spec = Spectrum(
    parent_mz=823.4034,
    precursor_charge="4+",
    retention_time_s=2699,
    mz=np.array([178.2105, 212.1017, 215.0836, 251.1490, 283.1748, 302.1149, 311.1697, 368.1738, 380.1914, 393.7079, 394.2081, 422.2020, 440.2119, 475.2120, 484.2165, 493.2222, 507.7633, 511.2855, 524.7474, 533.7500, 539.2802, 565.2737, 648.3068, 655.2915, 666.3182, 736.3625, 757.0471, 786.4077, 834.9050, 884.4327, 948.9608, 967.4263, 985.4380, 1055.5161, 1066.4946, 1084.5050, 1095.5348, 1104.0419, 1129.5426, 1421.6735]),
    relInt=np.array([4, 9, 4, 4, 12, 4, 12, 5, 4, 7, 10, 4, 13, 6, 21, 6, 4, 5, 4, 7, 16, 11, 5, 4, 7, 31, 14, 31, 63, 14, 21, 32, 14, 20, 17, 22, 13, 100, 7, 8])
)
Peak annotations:
  786.4077 y6
  393.7079 y6^2
  507.7633 y8^2 +ID
  1129.5426 y9 +D
  834.9050 y14^2
  884.4327 y15^2 +V
  948.9608 y16^2 +E
  1055.5161 y19^2 +GGV
  1104.0419 y20^2 +P
  736.3625 y20^3
  251.1490 b2 +LH
  380.1914 b3 +E
  565.2737 b5 +GQ
  666.3182 b6 +T
  985.4380 b9 +SMT
  493.2222 b9^2
  1084.5050 b10 +V
  648.3068 b13^2 +PGG
  1095.5348 y20-17^2
  368.1738 b7-18^2
  967.4263 b9-18
  484.2165 b9-18^2
  1066.4946 b10-18
  533.7500 b10-18^2
  212.1017 PGG internal
  311.1697 VPGG internal
  440.2119 PGGVE internal
  539.2802 PGGVEV internal
  655.2915 PVEVDD internal
Candidate: LHEGQTSMTVPGGVEVPVEVDDIDHFGNRR [strong, 90%]
Modifications: none; Molecular formula: C140H220N42O48S; Theoretical neutral mass: 3289.5786 Da; Share of listed intensity explained: 87%; Backbone bonds with an ion: 14 of 29; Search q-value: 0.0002; Measured neutral mass: 3289.584 Da

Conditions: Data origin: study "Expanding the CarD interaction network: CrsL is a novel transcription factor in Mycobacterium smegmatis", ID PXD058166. Species sampled: Mycolicibacterium smegmatis. Sample details: material: cells; genotype: CarD-FLAG; treatment: anhydrotetracycline induction; dose: 1 ng/mL anhydrotetracycline; time: exponential phase (6 h); medium: Middlebrook 7H9 with 0.2% glycerol and 0.05% Tween 80; extract: anti-FLAG immunoprecipitation eluate. The proteins underwent trypsin digestion. The instrument was Orbitrap Fusion Lumos, and the fragmentation method was HCD.